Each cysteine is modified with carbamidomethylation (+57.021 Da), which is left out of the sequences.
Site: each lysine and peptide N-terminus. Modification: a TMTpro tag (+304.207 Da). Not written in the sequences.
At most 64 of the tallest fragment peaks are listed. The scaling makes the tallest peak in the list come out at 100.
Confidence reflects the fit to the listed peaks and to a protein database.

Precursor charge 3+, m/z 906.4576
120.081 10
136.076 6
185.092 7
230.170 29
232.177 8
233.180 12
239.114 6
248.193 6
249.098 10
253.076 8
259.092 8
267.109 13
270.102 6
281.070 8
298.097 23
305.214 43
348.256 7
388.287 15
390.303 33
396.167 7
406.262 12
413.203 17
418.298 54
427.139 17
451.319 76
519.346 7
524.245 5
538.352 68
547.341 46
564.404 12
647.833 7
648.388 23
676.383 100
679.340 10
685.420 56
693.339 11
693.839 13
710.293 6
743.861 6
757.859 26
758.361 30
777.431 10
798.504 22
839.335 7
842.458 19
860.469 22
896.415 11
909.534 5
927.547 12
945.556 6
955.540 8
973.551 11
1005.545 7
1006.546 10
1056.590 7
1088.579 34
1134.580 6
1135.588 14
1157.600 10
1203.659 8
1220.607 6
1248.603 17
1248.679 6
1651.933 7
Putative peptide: IEEPSIDCHEFEELFSK (99%)
Modifications: only the fixed ones
Chemical formula: C109[13C]14H187N23[15N]4O39S
Theoretical neutral mass: 2716.3551 Da
Intensity explained: 78%
Bonds covered: 15 of 16
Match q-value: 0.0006
Protein: Formin 2 (Fmn2, A0A8I6AUE2)
Residues: 1188-1204
Taxon: Rattus norvegicus
Neutral mass: 2716.351 Da
Residues the ladder does not order: P4-S5
What each peak is:
120.081 10 F immonium
136.076 6 ?
185.092 7 internal PS
230.170 29 ?
232.177 8 ?
233.180 12 ?
239.114 6 internal HE-CO
248.193 6 ?
249.098 10 internal HE-H2O
253.076 8 ?
259.092 8 internal EE
267.109 13 internal HE
270.102 6 internal CH-CO
281.070 8 ?
298.097 23 internal CH
305.214 43 cleaved tag
348.256 7 ?
388.287 15 ?
390.303 33 a1
396.167 7 ?
406.262 12 ?
413.203 17 internal PSID
418.298 54 b1
427.139 17 internal CHE
451.319 76 y1
519.346 7 a2
524.245 5 ?
538.352 68 y2
547.341 46 b2
564.404 12 ?
647.833 7 ?
648.388 23 a3
676.383 100 b3
679.340 10 ?
685.420 56 y3
693.339 11 b9(2+)
693.839 13 b9(2+) isotope
710.293 6 internal PSIDCH
743.861 6 ?
757.859 26 b10(2+)
758.361 30 b10(2+) isotope
777.431 10 ?
798.504 22 y4
839.335 7 ?
842.458 19 b5-H2O
860.469 22 b5
896.415 11 ?
909.534 5 y5-H2O
927.547 12 y5
945.556 6 a6
955.540 8 b6-H2O
973.551 11 b6
1005.545 7 ?
1006.546 10 ?
1056.590 7 y6
1088.579 34 b7
1134.580 6 ?
1135.588 14 ?
1157.600 10 ?
1203.659 8 y7
1220.607 6 a8
1248.603 17 b8
1248.679 6 ?
1651.933 7 ?

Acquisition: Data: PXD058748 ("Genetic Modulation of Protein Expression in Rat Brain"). The sample was obtained from Rattus norvegicus. Conditions of this sample: material: whole brain. Proteolytic enzyme: trypsin. Instrument: Orbitrap Fusion; fragmentation: HCD.